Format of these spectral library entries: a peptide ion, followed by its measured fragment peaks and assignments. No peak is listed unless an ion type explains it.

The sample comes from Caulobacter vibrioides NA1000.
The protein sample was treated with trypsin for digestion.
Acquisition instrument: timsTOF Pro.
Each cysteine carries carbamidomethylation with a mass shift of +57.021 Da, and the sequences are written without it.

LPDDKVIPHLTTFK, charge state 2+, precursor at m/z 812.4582
<peaks>
294.1810:1.4 = y_2
328.1121:1.6 = internal PDD
395.2277:1.8 = y_3
441.1973:3.3 = b_4
456.2088:2.8 = internal PDDK
496.2778:4.5 = y_4
555.2767:2.7 = internal PDDKV
569.2941:4.2 = b_5
609.3617:2.6 = y_5
650.3479:2.1 = b_6-18
668.3602:9.9 = b_6
747.4062:1.1 = y_13-17^2
781.4435:9.9 = b_7
825.4621:1.6 = y_7-18
843.4691:13.2 = y_7
956.5551:3.9 = y_8
1055.6223:3.5 = y_9
1229.6903:1.2 = b_11
1298.7457:2.9 = y_11
1312.7214:1.8 = b_12-18
1330.7405:1.6 = b_12
1413.7704:4.0 = y_12
1459.7948:1.3 = b_13-18
1477.7977:1.3 = b_13
1510.8247:13.4 = y_13
1623.9095:100.0 = parent
</peaks>
Confidence: 0.99

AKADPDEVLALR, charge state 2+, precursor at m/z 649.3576
<peaks>
271.1747:3.7 = b_3
315.1647:1.4 = internal KAD
386.2033:18.3 = b_4
470.2469:1.2 = b_9^2
472.3174:1.5 = y_4
571.3879:6.6 = y_5
700.4341:6.8 = y_6
815.4582:3.2 = y_7
912.5163:44.1 = y_8
1027.5408:7.7 = y_9
1098.5896:24.0 = y_10
1226.6683:9.9 = y_11
1297.7106:100.0 = parent
</peaks>
Confidence: 0.99

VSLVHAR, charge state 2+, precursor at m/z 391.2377
<peaks>
228.1452:7.7 = y_2-18
246.1535:11.0 = y_2
366.1872:16.7 = y_3-17
383.2170:55.6 = y_3
482.2808:36.3 = y_4
595.3672:43.2 = y_5
665.3711:18.2 = y_6-17
682.4029:100.0 = y_6
</peaks>
Confidence: 0.99